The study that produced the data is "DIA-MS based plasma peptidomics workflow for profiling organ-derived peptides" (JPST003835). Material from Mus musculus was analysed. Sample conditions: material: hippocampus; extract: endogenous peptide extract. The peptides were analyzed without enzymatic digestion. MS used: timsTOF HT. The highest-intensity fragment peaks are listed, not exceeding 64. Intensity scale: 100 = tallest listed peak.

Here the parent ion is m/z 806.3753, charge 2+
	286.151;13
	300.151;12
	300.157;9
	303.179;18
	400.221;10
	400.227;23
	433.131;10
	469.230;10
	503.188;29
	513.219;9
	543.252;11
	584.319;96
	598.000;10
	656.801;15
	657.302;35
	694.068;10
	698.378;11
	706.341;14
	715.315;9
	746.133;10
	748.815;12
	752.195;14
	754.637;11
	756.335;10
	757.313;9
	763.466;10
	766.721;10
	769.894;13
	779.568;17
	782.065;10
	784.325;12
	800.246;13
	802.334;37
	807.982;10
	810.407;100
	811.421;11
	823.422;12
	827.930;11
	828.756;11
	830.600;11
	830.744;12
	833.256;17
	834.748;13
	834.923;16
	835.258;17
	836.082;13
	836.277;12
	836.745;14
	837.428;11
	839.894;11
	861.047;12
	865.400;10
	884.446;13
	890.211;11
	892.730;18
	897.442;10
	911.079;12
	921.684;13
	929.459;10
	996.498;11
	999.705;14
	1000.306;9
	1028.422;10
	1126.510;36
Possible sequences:
1. EAVWGDGSPEPSPRE-[-0.9840] (prob. 0.99)
Calculated mass: 1610.7325 Da; Cleavages seen: 9 of 14; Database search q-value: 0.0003; Protein match: Pro-opiomelanocortin (Pomc, P01193); Protein positions: 106-120; Protein's organism: Mus musculus; Residues the ladder does not order: E1-A2, D6-G7, P9-E10, P11-S12, R14-E15
Annotated peaks: 303.179 y2, 400.227 y3, 584.319 y5, 810.407 y7, 897.442 y8, 1126.510 y11, 656.801 y12^2+, 706.341 y13^2+, 300.157 b3, 543.252 b5, 715.315 b7, 802.334 b8, 1028.422 b10, 286.151 y2-17, 469.230 y9-17^2+, 784.325 b8-18